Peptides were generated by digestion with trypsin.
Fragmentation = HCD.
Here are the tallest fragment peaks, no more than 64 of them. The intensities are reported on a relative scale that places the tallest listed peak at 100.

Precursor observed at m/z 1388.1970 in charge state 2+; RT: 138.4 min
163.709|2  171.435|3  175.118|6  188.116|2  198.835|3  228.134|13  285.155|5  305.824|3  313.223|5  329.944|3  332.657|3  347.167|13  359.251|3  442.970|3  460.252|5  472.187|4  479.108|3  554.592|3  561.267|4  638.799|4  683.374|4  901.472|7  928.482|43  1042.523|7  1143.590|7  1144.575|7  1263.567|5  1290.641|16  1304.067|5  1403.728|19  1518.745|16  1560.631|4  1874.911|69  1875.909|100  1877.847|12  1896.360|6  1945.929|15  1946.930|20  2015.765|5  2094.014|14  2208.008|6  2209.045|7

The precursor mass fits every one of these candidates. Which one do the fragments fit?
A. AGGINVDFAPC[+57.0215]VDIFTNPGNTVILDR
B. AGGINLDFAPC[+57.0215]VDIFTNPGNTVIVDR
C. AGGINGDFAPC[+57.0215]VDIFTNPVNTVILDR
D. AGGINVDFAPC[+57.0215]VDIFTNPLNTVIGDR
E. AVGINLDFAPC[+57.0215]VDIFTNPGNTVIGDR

E
Count the b and y ions that match: 2 for A, 1 for B, 2 for C, 3 for D and 15 for E.

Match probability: 99%
Peak assignments:
  175.12 y1
  347.17 y3
  460.25 y4
  928.48 y9
  1042.52 y10
  1143.59 y11
  1290.64 y12
  1403.73 y13
  1518.75 y14
  1874.91 y17
  1945.93 y18
  2208.01 y20
  228.13 b3
  683.37 b7
  901.47 b9
  285.16 int GIN
  472.19 int PC[+57.0215]VD
  1875.91 y17 isotope
  1946.93 y18 isotope